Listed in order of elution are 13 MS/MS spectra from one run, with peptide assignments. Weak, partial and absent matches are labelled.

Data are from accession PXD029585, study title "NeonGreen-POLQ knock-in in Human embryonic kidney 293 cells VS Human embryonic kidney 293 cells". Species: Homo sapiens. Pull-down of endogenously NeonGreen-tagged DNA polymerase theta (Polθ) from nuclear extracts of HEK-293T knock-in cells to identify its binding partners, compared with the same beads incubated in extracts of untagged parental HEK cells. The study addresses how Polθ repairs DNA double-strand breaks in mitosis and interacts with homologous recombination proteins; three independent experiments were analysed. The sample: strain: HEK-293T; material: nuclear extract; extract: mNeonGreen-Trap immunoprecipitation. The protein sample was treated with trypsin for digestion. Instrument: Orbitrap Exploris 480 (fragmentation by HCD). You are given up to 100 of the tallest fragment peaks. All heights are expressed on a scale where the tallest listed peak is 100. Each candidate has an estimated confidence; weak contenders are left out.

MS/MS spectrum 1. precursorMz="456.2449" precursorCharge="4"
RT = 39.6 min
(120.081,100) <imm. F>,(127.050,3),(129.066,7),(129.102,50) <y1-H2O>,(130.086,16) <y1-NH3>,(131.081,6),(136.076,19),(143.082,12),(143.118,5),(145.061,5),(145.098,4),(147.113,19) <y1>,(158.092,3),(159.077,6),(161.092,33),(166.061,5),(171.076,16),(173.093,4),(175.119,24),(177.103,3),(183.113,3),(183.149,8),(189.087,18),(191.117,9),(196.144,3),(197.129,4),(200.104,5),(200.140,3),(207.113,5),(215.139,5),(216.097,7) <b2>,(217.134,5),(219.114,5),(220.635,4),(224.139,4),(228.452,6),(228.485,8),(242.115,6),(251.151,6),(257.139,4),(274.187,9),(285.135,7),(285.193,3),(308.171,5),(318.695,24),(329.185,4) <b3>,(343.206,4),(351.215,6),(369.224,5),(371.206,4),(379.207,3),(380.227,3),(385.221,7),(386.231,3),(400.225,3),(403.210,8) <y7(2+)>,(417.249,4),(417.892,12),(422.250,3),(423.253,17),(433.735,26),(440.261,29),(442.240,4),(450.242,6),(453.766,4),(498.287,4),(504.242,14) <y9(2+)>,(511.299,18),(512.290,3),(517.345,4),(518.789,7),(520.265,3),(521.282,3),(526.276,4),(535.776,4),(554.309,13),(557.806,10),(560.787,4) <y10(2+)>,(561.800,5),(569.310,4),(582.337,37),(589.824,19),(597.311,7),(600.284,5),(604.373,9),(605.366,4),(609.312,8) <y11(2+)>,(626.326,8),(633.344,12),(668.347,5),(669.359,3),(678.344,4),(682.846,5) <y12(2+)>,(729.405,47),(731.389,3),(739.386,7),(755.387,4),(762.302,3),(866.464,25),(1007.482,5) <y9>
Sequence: TNLKFPISDDRNSSVK isolated at M+1
P(correct): 0.95
Next best: none close
Theoretical neutral mass: 1819.9428 Da
Backbone bonds with an ion: 8 of 15

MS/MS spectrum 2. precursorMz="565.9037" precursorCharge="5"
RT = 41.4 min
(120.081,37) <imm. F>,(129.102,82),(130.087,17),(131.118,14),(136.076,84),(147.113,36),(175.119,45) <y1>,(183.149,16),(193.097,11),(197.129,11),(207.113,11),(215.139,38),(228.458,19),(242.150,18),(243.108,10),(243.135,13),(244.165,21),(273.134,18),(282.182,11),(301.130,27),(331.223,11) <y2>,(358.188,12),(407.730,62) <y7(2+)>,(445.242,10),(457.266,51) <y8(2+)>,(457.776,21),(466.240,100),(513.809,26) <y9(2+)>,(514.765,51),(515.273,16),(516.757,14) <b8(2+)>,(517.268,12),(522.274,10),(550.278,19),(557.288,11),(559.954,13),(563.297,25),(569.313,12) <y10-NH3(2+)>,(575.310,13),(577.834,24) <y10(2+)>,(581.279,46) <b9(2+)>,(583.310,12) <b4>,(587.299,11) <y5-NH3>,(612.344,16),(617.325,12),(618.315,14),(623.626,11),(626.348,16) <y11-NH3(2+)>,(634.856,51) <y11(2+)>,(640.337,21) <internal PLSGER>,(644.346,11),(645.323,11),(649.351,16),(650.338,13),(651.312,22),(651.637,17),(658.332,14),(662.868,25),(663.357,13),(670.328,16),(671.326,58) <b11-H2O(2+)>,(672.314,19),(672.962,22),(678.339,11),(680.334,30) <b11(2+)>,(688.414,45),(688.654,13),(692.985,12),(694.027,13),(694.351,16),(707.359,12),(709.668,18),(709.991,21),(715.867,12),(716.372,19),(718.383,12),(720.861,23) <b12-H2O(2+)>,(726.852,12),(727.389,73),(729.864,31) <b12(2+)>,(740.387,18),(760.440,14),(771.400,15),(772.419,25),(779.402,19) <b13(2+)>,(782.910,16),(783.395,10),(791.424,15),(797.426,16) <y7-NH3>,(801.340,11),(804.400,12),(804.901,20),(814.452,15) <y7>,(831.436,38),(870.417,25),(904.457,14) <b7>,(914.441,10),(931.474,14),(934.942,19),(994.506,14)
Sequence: QR[+14.0157]FHSPHQEPTVVNQIVPLSGERR
P(correct): 0.85
Next best: none close
Theoretical neutral mass: 2824.4845 Da
Precursor mass error: -0.8 ppm
Backbone bonds with an ion: 13 of 23

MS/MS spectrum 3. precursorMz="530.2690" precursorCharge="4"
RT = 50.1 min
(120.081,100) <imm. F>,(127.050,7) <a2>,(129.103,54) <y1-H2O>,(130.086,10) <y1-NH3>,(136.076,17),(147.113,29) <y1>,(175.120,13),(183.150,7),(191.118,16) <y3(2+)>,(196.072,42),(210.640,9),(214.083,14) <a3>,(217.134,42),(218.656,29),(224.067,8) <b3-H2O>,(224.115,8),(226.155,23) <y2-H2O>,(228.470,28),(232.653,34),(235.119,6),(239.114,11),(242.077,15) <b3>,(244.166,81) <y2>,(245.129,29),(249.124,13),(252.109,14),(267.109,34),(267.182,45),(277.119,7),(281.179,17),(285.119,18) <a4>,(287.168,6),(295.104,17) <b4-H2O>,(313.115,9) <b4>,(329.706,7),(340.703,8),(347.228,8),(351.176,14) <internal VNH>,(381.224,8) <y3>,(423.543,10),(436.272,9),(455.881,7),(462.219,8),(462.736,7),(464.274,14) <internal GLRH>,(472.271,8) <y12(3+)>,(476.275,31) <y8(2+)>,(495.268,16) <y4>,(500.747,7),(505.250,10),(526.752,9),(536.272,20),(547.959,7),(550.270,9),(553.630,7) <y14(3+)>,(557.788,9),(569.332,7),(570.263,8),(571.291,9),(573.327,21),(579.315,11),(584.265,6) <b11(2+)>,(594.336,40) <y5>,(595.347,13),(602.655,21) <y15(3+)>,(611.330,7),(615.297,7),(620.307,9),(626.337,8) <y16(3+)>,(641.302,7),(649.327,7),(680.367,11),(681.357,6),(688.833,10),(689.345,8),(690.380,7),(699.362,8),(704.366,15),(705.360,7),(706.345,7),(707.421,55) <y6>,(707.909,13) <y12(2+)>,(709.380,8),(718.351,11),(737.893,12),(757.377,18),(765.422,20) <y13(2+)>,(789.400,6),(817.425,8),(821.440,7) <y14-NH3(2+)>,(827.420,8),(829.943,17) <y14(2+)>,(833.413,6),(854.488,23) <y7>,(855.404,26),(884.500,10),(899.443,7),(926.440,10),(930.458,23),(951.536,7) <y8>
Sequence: D[-18.0106]GSAFEDGLRHPFIVNHPK
P(correct): 0.50
Next best: DGS[-18.0106]AFEDGLRHPFIVNHPK (0.35)
Positional isomers that this scan does not fully resolve.

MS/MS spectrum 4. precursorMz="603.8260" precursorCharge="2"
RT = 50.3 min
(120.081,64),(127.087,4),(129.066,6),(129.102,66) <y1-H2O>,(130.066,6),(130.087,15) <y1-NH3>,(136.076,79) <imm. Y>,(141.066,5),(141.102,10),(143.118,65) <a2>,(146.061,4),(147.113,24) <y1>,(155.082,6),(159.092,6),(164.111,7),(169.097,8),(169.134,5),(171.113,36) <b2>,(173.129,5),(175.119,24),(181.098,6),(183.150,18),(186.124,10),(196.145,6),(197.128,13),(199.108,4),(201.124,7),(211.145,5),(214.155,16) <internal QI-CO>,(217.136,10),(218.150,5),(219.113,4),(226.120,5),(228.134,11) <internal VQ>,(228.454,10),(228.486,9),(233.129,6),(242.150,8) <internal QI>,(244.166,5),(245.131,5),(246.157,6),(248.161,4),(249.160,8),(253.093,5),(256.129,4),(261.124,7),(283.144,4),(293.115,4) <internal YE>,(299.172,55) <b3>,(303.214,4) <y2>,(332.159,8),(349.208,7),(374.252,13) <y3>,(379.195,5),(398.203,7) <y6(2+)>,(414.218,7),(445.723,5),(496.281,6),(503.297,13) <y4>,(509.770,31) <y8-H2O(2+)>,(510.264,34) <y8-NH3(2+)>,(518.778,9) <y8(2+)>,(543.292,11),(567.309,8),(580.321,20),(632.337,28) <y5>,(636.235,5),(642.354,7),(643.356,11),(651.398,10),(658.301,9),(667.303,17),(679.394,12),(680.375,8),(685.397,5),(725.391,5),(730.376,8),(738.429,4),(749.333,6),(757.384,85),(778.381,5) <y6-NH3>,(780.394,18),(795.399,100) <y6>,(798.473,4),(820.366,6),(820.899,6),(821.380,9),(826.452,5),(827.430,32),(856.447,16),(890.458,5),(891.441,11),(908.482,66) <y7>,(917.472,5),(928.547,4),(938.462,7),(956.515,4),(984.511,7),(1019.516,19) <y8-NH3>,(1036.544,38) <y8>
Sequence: AVQIYEEARK
P(correct): 0.99
Next best: none close
Theoretical neutral mass: 1205.6404 Da
Precursor mass error: -2.5 ppm
Backbone bonds with an ion: 8 of 9
Termini: one end was not made by the enzyme

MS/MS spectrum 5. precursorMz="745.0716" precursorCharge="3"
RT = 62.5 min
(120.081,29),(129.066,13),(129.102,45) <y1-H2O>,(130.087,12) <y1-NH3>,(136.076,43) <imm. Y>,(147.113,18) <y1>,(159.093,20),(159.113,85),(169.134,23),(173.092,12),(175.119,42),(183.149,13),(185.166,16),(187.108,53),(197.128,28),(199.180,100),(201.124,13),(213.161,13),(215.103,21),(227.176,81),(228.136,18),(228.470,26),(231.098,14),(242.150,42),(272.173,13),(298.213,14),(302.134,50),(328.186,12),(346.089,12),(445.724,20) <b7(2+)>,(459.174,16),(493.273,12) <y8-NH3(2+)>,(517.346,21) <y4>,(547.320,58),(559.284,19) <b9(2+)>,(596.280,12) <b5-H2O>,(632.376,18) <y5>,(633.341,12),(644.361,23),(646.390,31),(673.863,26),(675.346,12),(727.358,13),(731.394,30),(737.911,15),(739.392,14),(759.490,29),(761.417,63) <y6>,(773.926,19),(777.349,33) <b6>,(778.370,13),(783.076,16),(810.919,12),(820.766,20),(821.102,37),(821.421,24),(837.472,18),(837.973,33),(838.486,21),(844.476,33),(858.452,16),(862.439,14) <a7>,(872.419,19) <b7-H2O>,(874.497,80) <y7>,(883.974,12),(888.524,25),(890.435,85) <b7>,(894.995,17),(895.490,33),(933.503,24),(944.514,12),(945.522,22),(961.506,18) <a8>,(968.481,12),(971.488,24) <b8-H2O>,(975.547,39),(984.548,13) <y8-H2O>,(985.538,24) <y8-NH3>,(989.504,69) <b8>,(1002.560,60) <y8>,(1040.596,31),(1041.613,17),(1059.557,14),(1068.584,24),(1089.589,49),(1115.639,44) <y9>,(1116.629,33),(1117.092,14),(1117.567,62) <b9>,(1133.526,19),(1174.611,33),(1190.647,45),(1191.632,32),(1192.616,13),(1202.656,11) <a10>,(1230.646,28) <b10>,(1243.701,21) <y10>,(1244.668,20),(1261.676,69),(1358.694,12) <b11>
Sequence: EQERAYIVQLQIEDLTRK isolated at M+1
P(correct): 0.99
Next best: none close
Theoretical neutral mass: 2231.1910 Da
Backbone bonds with an ion: 10 of 17

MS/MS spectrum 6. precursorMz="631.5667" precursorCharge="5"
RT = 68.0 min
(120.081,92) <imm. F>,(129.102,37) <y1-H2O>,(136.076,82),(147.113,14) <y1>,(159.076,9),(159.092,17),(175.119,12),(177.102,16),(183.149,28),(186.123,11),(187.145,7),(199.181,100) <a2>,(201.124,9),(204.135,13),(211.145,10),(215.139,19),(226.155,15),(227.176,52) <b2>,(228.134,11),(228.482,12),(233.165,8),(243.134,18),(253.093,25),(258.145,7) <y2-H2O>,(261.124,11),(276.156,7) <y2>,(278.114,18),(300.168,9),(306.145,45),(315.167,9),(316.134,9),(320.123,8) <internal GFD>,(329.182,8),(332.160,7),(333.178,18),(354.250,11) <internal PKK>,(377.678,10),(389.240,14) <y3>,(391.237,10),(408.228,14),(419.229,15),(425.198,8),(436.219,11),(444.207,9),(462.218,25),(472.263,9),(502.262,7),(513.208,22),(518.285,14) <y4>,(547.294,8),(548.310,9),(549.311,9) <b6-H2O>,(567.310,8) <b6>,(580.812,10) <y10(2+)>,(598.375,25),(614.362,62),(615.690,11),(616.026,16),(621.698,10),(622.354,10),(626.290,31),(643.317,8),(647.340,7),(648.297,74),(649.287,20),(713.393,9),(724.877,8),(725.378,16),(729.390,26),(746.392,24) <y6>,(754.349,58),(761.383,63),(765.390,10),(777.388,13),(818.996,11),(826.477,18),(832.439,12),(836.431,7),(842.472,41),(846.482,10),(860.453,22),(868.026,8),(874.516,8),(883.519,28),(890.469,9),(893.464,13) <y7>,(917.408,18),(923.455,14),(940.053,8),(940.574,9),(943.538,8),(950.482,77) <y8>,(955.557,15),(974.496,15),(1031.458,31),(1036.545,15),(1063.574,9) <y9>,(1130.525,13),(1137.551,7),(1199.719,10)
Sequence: ILEGGPILPKKPPVKPPTEPIGFDLEIEK isolated at M+2
P(correct): 0.90
Next best: none close
Theoretical neutral mass: 3150.7944 Da
Backbone bonds with an ion: 11 of 28

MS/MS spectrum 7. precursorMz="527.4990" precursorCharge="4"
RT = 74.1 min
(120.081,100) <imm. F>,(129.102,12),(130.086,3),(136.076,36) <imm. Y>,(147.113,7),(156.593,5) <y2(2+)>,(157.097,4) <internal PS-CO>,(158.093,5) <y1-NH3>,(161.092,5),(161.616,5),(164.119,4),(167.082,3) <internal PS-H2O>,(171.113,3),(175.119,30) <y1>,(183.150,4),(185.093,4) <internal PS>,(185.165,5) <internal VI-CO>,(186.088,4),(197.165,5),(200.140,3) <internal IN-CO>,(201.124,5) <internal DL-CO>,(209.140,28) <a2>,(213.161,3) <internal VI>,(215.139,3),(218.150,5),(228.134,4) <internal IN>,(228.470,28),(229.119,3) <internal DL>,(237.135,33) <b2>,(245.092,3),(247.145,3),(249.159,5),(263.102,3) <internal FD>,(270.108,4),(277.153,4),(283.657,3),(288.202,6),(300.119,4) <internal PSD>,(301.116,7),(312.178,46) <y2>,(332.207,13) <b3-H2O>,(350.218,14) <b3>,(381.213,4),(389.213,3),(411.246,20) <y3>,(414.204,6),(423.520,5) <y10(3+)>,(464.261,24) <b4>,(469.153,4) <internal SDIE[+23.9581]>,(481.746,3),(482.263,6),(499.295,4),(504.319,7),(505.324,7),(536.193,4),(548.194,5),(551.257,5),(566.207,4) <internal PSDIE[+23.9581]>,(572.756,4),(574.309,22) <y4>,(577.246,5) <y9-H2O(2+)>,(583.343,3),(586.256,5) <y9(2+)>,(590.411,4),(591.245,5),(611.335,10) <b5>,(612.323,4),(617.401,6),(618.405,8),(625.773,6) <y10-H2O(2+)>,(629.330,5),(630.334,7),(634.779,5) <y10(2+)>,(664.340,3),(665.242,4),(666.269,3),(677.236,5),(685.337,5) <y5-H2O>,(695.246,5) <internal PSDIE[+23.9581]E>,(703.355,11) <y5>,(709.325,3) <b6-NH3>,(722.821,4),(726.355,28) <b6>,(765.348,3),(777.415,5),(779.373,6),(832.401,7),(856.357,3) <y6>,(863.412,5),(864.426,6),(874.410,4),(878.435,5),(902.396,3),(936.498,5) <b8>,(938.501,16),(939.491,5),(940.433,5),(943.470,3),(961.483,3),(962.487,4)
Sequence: HVINFDLPSDIEEYVHR and an aluminium ion in place of three protons (+23.958 Da), position not fixed by the fragments
P(correct): 0.90
Next best: none close

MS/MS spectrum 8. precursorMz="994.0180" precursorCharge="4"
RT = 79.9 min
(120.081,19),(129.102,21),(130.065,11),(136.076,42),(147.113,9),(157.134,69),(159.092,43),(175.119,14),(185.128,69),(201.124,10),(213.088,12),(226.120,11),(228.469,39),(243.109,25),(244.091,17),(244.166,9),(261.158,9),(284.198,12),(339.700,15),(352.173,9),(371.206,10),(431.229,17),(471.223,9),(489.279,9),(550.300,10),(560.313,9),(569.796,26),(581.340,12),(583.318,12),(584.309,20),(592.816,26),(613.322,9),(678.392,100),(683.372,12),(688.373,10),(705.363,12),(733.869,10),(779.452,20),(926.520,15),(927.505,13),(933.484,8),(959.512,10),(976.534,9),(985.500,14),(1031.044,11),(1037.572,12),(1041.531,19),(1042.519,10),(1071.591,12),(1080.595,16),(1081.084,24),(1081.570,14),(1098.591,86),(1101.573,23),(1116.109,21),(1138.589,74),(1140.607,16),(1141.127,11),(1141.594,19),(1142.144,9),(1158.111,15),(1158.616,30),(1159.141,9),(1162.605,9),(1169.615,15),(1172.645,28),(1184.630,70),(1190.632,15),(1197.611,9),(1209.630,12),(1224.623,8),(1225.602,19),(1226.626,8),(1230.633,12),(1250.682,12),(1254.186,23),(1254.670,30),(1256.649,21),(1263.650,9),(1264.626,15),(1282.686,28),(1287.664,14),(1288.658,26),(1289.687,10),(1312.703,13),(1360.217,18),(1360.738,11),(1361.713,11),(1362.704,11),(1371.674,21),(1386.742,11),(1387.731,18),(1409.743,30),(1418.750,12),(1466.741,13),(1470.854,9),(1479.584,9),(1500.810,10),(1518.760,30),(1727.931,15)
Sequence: no confident match

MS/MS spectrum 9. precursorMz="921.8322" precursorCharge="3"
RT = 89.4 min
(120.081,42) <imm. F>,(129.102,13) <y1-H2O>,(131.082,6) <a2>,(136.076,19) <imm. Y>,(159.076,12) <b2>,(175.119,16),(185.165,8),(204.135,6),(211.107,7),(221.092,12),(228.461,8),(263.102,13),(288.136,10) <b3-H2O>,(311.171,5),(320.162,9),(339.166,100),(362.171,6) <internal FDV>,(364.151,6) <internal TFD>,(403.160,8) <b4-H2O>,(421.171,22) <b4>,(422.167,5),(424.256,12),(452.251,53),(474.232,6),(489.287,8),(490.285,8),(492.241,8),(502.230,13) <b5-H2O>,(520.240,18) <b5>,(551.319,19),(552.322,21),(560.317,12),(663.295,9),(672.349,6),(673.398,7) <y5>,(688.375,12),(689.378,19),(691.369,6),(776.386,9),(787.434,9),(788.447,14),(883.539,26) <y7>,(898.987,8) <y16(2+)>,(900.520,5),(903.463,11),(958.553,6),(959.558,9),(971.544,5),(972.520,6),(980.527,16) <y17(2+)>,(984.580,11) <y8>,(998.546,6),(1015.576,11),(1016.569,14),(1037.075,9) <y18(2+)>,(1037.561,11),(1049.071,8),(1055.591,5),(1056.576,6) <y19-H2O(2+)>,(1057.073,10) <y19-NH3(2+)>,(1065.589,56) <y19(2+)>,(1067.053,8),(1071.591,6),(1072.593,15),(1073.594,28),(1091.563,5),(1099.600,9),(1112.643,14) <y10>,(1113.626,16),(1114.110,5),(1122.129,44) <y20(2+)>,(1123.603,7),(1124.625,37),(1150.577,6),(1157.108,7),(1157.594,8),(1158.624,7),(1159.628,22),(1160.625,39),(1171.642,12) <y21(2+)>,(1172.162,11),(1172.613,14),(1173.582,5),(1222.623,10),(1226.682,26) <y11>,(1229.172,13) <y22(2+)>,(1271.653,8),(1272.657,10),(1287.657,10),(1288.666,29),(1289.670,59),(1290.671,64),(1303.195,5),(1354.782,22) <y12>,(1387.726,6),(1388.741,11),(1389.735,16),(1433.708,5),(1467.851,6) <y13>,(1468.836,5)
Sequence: GTFDVIGLYEEAIKNGATPIQELRK isolated at M+1
P(correct): 0.99
Next best: none close
Theoretical neutral mass: 2761.4650 Da
Backbone bonds with an ion: 15 of 24

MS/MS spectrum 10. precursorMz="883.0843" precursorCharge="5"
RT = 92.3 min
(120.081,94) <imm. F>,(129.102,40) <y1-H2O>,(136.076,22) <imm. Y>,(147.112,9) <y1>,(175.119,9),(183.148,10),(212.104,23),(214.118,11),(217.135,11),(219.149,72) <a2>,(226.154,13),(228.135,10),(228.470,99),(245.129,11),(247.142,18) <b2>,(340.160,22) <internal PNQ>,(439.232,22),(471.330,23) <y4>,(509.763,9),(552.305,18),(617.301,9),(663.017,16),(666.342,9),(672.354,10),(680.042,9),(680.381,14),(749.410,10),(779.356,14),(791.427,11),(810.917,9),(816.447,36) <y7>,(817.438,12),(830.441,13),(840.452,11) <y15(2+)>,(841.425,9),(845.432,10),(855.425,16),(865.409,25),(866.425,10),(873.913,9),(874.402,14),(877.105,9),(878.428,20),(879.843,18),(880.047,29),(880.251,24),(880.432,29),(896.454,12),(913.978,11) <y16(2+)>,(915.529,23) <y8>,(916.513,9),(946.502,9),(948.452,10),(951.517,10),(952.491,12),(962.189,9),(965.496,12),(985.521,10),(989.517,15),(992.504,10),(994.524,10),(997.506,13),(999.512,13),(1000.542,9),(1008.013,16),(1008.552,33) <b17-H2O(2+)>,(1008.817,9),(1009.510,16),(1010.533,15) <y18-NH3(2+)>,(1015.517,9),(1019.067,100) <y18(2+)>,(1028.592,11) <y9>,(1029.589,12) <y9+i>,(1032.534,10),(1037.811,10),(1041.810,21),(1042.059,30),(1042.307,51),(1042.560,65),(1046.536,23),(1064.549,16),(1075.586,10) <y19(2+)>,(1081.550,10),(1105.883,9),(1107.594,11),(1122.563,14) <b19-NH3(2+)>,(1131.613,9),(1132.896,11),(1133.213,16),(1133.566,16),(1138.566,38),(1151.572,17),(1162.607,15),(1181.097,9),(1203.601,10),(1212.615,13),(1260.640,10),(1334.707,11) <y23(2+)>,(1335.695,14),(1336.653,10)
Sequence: VFPNQVLKPFLEDSKYQNLLPLFVGHNMLLVSEEPKVK isolated at M+1
P(correct): 0.75
Next best: VFPN[+0.9840]QVLKPFLEDSKYQNLLPLFVGHNMLLVSEEPKVK (0.10)
Either deamidation, or the instrument picked a heavier isotope.

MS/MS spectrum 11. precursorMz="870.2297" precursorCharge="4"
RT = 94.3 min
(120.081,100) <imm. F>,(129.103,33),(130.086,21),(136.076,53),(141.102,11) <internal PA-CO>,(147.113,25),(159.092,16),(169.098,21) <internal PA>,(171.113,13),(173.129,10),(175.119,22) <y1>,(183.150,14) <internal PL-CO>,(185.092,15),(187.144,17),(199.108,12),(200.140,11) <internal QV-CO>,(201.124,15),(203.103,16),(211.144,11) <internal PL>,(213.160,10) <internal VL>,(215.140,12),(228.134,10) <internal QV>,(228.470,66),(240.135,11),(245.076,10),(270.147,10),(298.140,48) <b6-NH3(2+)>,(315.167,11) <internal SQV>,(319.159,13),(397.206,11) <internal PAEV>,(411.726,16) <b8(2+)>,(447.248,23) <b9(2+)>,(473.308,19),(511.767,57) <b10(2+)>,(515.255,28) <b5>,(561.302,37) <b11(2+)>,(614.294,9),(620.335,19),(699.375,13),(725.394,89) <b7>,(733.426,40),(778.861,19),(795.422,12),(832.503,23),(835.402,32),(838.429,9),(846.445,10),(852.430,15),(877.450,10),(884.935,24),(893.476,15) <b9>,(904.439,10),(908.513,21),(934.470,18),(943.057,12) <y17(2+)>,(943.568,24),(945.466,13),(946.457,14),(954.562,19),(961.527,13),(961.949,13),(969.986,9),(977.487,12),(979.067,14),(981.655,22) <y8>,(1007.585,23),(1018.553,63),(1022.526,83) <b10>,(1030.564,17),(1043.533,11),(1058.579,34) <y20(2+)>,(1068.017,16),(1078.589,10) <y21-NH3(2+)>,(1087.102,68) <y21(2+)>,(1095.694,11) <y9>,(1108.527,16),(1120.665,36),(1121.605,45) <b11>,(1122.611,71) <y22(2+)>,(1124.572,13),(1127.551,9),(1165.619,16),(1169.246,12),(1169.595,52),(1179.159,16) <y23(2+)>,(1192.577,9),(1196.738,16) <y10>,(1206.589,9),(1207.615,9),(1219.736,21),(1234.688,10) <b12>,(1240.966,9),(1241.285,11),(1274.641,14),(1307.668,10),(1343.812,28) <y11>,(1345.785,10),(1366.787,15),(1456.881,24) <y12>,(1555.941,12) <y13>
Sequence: RDGSVPLPAEVLAGGCAGGSQVIFTNPLEIVK[+14.0157]IR
P(correct): 0.50
Next best: RDGSVPLPAEVLAGGCAGGSQVIFTNPLE[+14.0157]IVKIR (0.35)
Positional isomers that this scan does not fully resolve.

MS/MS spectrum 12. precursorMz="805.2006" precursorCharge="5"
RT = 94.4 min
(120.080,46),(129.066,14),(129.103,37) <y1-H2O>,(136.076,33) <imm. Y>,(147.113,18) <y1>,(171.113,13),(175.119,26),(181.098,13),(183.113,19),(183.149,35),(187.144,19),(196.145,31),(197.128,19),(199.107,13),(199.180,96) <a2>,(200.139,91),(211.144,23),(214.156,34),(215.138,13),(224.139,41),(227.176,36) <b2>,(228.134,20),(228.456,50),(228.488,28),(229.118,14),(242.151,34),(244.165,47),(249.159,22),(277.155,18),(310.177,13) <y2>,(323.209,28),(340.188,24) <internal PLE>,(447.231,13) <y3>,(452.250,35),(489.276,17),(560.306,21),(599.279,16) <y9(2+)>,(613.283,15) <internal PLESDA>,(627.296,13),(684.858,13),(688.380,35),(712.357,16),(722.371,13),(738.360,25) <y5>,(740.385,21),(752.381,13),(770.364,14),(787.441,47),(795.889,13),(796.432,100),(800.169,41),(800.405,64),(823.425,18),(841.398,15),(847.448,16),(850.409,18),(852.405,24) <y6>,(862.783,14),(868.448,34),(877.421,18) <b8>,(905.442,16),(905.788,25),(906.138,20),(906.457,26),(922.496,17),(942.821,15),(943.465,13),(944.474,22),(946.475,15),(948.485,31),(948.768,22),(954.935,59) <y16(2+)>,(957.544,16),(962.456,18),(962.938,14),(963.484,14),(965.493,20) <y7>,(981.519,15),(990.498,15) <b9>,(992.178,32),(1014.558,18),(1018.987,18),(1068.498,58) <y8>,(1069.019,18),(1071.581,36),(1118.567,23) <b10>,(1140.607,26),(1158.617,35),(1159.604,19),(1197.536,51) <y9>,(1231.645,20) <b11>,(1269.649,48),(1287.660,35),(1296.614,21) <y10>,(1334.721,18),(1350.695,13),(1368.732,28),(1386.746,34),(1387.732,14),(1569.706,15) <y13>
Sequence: IIPTLEEGLQLPSPTATSQLPLESDAVECLNYQHYK with an aluminium ion in place of three protons (+23.958 Da); the site is not settled
P(correct): 0.40
Next best: none close

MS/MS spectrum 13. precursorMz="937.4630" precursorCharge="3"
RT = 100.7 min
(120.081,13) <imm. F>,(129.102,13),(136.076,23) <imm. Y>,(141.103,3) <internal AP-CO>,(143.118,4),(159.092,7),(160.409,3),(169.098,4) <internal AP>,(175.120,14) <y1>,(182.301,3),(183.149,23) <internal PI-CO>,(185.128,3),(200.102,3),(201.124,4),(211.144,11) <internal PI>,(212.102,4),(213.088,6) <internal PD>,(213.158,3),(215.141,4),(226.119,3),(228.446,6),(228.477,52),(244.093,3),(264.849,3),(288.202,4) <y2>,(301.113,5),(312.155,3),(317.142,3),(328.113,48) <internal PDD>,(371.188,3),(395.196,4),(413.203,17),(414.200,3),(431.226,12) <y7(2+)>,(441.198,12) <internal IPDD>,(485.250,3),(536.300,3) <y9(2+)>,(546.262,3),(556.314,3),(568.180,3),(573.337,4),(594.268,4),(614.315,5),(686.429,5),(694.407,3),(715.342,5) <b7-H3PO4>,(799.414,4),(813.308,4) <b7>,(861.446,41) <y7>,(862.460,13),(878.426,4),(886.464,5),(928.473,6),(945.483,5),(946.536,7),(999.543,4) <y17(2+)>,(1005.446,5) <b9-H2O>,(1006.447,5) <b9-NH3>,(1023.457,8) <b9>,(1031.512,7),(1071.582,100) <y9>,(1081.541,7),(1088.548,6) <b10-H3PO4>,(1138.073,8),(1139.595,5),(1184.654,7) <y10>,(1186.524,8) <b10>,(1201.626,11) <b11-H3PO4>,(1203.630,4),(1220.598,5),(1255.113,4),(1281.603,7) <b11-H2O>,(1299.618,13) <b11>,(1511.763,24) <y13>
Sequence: EGS[+79.9663]PYKAPIYIPDDIPIPAEFELR
P(correct): 0.90
Next best: none close
Theoretical neutral mass: 2809.3616 Da
Precursor mass error: +2.0 ppm
Backbone bonds with an ion: 9 of 23